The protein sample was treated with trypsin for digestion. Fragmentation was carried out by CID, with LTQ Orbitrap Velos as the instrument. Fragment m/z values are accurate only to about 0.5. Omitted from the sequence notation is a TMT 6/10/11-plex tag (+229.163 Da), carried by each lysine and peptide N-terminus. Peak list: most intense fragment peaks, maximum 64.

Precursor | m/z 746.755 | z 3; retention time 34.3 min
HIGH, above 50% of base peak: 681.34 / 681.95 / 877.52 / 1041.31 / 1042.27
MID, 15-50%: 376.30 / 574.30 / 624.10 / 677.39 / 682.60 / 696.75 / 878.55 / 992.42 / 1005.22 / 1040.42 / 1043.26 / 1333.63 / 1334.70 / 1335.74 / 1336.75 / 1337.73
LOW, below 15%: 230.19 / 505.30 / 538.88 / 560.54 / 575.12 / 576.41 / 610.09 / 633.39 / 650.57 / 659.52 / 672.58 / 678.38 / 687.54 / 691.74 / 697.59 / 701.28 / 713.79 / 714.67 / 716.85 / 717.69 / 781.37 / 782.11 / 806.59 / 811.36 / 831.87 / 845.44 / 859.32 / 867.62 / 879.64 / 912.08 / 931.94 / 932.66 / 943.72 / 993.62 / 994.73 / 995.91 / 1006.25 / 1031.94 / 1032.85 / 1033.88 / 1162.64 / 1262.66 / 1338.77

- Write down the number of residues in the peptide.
  The peptide has 15 residues.

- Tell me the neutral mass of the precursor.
  Mass (neutral) 2237.243 Da, computed as (m/z − 1.00728) × 3.

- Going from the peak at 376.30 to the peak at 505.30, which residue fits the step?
  The observed gap, 129.00, agrees with the residue mass of glutamate (E), 129.04.

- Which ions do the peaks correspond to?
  {"y1 +K": 376.30, "y2 +E": 505.30, "y3 +A": 576.41, "y4 +T": 677.39, "y5 +E": 806.59, "y6 +A": 877.52, "y7 +D": 992.42, "y9 +AV": 1162.64, "y11++ +TK": 811.36, "y13++ +TT": 912.08, "b6++": 538.88, "b7++ +A": 574.30, "b8++ +V": 624.10, "b9++ +D": 681.34, "b10++ +A": 716.85, "b11++ +E": 781.37, "b12++ +T": 831.87, "b13++ +A": 867.62, "b14++ +E": 931.94, "y4-H2O": 659.52, "b5-H2O": 701.28, "b9-H2O++": 672.58, "y4 M+1": 678.38, "y6 M+1": 878.55, "y7 M+1": 993.62}

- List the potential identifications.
  GETTTKAVDAETAEK
Est. probability: 99%